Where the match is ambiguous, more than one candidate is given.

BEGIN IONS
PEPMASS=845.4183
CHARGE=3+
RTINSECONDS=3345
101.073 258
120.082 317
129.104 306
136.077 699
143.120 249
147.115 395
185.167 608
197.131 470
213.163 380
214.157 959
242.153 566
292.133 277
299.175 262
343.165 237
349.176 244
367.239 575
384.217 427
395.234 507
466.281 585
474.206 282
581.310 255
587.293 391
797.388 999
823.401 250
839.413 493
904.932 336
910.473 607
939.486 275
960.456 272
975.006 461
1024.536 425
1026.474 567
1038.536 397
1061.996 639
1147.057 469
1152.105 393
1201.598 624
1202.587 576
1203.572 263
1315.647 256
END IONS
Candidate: QLGLADQYSDEIYQISEDYRK
Chance of being right: 99%
Alternative assignments: none close
Mods: none
Share of listed intensity explained: 61%
Precursor neutral mass: 2533.233 Da
Peaks accounted for:
- a1, 101.073
- y1-18, 129.104
- imm(Y), 136.077
- y1, 147.115
- a2, 214.157
- b2, 242.153
- internal QY, 292.133
- b3, 299.175
- b4-17, 395.234
- y3, 466.281
- y4, 581.310
- y6, 797.388
- y13^2+, 823.401
- p-18^3+, 839.413
- y14^2+, 904.932
- y7, 910.473
- y15-17^2+, 960.456
- y16^2+, 1026.474
- y8, 1038.536
- y17^2+, 1061.996
- y19^2+, 1147.057
- y9, 1201.598

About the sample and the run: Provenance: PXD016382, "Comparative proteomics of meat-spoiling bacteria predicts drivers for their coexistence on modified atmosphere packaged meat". Sample details: material: bacterial cells; medium: meat simulation medium; time: exponential growth phase. Peptides were produced with trypsin as the protease. MS2 spectra: HCD, acquired on Q Exactive HF-X.